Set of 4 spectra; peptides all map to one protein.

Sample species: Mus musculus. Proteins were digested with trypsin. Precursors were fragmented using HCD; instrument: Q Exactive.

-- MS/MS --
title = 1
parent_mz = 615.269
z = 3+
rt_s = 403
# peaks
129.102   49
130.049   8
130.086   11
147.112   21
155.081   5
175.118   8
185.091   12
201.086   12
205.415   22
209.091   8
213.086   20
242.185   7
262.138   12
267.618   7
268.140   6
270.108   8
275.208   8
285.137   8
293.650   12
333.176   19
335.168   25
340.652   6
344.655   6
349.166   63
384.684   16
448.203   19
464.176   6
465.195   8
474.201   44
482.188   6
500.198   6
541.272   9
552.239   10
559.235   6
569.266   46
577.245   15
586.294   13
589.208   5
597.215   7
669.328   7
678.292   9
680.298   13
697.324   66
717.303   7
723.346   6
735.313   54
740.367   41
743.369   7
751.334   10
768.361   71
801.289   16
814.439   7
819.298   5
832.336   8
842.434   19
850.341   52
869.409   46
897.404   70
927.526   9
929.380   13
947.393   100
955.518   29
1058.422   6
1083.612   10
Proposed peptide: (+26.02)-QREEQAEPDGTEDADK (fairly confident)
Peak assignments:
147.112 y1
262.138 y2
333.176 y3
448.203 y4
577.245 y5
678.292 y6
735.313 y7
850.341 y8
947.393 y9
474.201 y9++
155.081 b1
569.266 b4
285.137 b4++
697.324 b5
349.166 b5++
768.361 b6
384.684 b6++
897.404 b7
129.102 y1-H2O
130.086 y1-NH3
559.235 y5-H2O
717.303 y7-H2O
832.336 y8-H2O
929.380 y9-H2O
465.195 y9-H2O++
1058.422 y10-H2O
552.239 b4-NH3
680.298 b5-NH3
340.652 b5-NH3++
751.334 b6-NH3
541.272 a4
669.328 a5
740.367 a6
869.409 a7
185.091 int(PD-CO)
201.086 int(AE)
213.086 int(PD)
270.108 int(PDG)
500.198 int(PDGTE)

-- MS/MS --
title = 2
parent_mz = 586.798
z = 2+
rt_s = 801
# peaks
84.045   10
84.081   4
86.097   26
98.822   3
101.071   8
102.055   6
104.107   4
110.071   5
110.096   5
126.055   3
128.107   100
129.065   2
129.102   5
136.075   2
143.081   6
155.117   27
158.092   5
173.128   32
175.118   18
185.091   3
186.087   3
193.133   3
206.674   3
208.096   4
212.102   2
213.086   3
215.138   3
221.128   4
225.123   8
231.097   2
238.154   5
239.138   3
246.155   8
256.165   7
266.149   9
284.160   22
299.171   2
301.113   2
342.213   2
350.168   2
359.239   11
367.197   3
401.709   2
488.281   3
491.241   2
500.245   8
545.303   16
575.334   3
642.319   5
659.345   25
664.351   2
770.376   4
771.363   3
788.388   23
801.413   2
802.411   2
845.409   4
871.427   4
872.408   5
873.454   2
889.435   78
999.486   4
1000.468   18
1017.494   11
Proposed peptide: (+42.01)-LQTENGELAR (fairly confident)
Peak assignments:
175.118 y1
246.155 y2
359.239 y3
488.281 y4
545.303 y5
659.345 y6
788.388 y7
889.435 y8
1017.494 y9
284.160 b2
158.092 y1-NH3
342.213 y3-NH3
642.319 y6-NH3
770.376 y7-H2O
771.363 y7-NH3
871.427 y8-H2O
872.408 y8-NH3
999.486 y9-H2O
1000.468 y9-NH3
500.245 y9-H2O++
266.149 b2-H2O
367.197 b3-H2O
128.107 a1
256.165 a2
213.086 int(TE-H2O)
231.097 int(TE)
301.113 int(ENG)
84.045 imm. E-H2O
86.097 imm. L/I
101.071 imm. Q
102.055 imm. E

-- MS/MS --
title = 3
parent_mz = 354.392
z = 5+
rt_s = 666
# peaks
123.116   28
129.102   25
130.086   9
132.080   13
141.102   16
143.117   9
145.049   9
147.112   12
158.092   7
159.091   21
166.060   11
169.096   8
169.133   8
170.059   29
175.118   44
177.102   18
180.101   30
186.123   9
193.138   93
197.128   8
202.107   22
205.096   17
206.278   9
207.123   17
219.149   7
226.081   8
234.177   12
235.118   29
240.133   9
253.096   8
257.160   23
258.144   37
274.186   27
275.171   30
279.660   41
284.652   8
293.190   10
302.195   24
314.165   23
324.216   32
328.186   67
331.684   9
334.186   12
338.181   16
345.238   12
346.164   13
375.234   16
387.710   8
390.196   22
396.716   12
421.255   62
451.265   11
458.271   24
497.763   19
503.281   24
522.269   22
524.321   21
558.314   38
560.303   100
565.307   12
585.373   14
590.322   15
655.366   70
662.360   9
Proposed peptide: LM(+15.99)TNLK(+57.02)TTHPHFVR (fairly confident)
Peak assignments:
175.118 y1
274.186 y2
421.255 y3
558.314 y4
279.660 y4++
655.366 y5
328.186 y5++
396.716 y6++
497.763 y8++
590.322 y9++
387.710 b6++
158.092 y1-NH3
257.160 y2-NH3
197.128 b2-CH4SO

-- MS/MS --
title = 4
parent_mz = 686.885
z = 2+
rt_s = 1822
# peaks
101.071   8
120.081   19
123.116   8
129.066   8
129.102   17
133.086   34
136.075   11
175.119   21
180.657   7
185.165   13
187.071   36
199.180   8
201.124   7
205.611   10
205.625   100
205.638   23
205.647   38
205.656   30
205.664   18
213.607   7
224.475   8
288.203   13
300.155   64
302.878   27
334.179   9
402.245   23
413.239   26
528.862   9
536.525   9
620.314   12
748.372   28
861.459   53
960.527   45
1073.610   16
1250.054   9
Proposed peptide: DALLVIQW(+31.99)NIR (fairly confident)
Peak assignments:
175.119 y1
288.203 y2
402.245 y3
620.314 y4
748.372 y5
861.459 y6
960.527 y7
1073.610 y8
187.071 b2
300.155 b3
413.239 b4
101.071 imm. Q

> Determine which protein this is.
Myosin-6 (Myh6, Q02566).